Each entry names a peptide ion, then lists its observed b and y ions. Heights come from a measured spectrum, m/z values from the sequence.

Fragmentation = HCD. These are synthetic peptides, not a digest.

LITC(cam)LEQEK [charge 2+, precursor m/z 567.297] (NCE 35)
147.1128: 24 [y1]
227.1754: 38 [b2]
276.1554: 5 [y2]
328.2231: 3 [b3]
403.6893: 5 [y6++]
404.2140: 15 [y3]
454.2131: 10 [y7++]
533.2566: 20 [y4]
646.3406: 31 [y5]
806.3713: 26 [y6]
907.4189: 100 [y7]
1020.5031: 8 [y8]

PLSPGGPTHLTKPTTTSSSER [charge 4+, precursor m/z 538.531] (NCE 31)
175.1190: 6 [y1]
211.1441: 39 [b2]
283.1324: 1 [y5++]
298.1761: 24 [b3]
333.6563: 2 [y6++]
365.1877: 1 [y10+++]
391.1936: 4 [y3]
422.7192: 4 [b9++]
478.2256: 8 [y4]
482.2512: 7 [y13+++]
483.2303: 22 [y9++]
495.9402: 1 [b15+++]
509.2718: 3 [b6]
529.6227: 1 [b16+++]
529.7851: 11 [b11++]
547.2778: 9 [y10++]
548.2847: 4 [y15+++]
565.2576: 18 [y5]
567.2918: 5 [y16+++]
586.2990: 15 [y17+++]
597.8017: 4 [y11++]
618.6499: 100 [y18+++]
647.6606: 92 [y19+++]
654.3437: 8 [y12++]
666.3053: 15 [y6]
685.3553: 4 [y20+++]
707.3723: 2 [b8]
722.8732: 4 [y13++]
767.3530: 10 [y7]
773.3970: 2 [y14++]
821.9234: 4 [y15++]
850.4341: 5 [y16++]
868.4007: 5 [y8]
878.9448: 11 [y17++]
927.4713: 6 [y18++]
965.4534: 15 [y9]
1093.5483: 1 [y10]
1194.5961: 1 [y11]

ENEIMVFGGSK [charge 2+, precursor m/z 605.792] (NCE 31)
147.1128: 3 [y1]
234.1448: 5 [y2]
244.0928: 14 [b2]
291.1663: 7 [y3]
348.1878: 27 [y4]
373.1354: 17 [b3]
486.2195: 1 [b4]
495.2562: 52 [y5]
594.3246: 43 [y6]
725.3651: 100 [y7]
838.4492: 34 [y8]
967.4918: 19 [y9]

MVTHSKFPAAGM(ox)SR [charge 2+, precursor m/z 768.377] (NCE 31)
175.1190: 7 [y1]
231.1162: 13 [b2]
262.1510: 5 [y2]
332.1638: 6 [b3]
466.2079: 6 [y4]
469.2228: 28 [b4]
500.2577: 4 [b9++]
534.2687: 3 [y10++]
537.2449: 5 [y5]
556.2548: 36 [b5]
602.7982: 46 [y11++]
608.2820: 5 [y6]
653.3221: 55 [y12++]
684.3497: 33 [b6]
702.8563: 9 [y13++]
705.3348: 100 [y7]
831.4182: 29 [b7]
852.4033: 66 [y8]
980.4982: 35 [y9]
999.5081: 2 [b9]
1067.5303: 53 [y10]
1070.5452: 4 [b10]
1204.5891: 8 [y11]
1305.6368: 5 [y12]
1361.6340: 2 [b13]

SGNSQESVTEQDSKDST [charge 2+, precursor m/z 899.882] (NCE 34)
120.0655: 8 [y1]
145.0608: 38 [b2]
207.0975: 7 [y2]
259.1037: 78 [b3]
346.1357: 100 [b4]
450.2195: 76 [y4]
474.1943: 50 [b5]
537.2515: 95 [y5]
555.2515: 3 [y10++]
603.2369: 26 [b6]
652.2784: 68 [y6]
690.2689: 11 [b7]
780.3370: 38 [y7]
789.3373: 7 [b8]
890.3850: 4 [b9]
909.3796: 35 [y8]
1010.4272: 93 [y9]
1109.4957: 25 [y10]
1196.5277: 51 [y11]
1325.5703: 34 [y12]
1453.6289: 5 [y13]
1540.6609: 9 [y14]